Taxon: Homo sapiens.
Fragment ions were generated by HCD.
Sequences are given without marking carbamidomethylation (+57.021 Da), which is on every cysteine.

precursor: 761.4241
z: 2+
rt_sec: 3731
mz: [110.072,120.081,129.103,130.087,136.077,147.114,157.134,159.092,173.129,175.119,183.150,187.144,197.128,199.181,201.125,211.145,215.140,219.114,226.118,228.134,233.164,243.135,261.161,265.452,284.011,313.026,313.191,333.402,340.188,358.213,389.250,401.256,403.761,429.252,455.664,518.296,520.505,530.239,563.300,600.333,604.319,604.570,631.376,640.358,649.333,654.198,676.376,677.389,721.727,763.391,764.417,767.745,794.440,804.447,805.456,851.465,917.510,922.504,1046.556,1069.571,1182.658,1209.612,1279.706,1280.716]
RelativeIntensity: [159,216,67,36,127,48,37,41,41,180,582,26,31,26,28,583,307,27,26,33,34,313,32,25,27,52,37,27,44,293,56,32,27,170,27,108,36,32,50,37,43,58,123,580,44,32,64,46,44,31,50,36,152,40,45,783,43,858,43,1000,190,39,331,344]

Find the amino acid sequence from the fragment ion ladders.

For precursor m/z 761.4241 and charge 2+: neutral mass 1520.834 Da.

y series (read from the C-terminus; start 19.018, water plus a proton):
y1 175.119: +156.101 = R
y3 389.250: +214.131 = tentatively L/I + T, order unknown
y4 518.296: +129.046 = E
y5 631.376: +113.080 = L/I
y6 794.440: +163.064 = Y
y7 851.465: +57.025 = G
y8 922.504: +71.039 = A
y9 1069.571: +147.067 = F
y10 1182.658: +113.087 = L/I
y11 1279.706: +97.048 = P
MH+ exceeds the last y ion by 242.13, corresponding to tentatively E + L/I, or K + N, order unknown

b ions, from the N-terminus, starting at a proton (1.007):
b2 243.135: +242.128 = tentatively E + L/I, or K + N, order unknown
b3 340.188: +97.053 = P
b5 600.333: +260.145 = tentatively F + L/I, order unknown

Combined: <gap 242.128>PLFAGYLE<gap 214.131>R. These steps give only the mass of each gap. L stands for leucine or isoleucine, which have the same mass.

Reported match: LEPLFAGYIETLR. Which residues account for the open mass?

242.128 Da is LE, whose residues add up to 242.127.
214.131 Da is TL, whose residues add up to 214.132.
Its calculated mass is 1520.824 Da, and the precursor gives 1520.834.

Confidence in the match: very high, 99%
Marked peaks: 1069.571: y9+, 922.504: y8+, 851.465: y7+, 211.145: internal PL, 183.150: internal PL-CO, 640.358: y11++, 1280.716: y11+ iso1, 1279.706: y11+, 243.135: b2+, 215.140: a2+, 358.213: internal PLF, 120.081: imm F, 1182.658: y10+, 175.119: y1+, 429.252: internal PLFA, 794.440: y6+, 136.077: imm Y, 631.376: y5+, 518.296: y4+, 389.250: y3+, 340.188: b3+, 649.333: internal PLFAGY, 600.333: b5+, 233.164: internal LF-CO, 261.161: internal LF, 219.114: internal FA